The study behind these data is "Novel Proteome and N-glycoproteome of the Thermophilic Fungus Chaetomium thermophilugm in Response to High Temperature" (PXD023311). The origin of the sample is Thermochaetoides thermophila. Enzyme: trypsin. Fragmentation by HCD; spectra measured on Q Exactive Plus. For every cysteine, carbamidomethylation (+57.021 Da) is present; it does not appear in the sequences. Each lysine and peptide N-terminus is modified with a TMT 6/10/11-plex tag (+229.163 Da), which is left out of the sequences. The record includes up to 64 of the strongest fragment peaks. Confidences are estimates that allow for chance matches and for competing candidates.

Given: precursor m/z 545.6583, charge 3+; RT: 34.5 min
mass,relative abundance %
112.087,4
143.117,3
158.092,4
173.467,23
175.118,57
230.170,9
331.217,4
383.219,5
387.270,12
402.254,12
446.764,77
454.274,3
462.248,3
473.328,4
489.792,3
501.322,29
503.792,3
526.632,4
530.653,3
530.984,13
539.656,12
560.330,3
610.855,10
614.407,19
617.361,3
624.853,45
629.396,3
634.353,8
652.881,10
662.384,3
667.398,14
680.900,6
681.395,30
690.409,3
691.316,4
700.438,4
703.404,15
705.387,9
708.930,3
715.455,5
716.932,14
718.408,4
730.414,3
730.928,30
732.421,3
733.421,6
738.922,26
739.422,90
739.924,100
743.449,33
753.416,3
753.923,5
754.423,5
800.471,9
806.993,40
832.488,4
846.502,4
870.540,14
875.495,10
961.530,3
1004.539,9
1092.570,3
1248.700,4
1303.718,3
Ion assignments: nothing assigned
What it could be: no confident match
Measured neutral mass: 1633.953 Da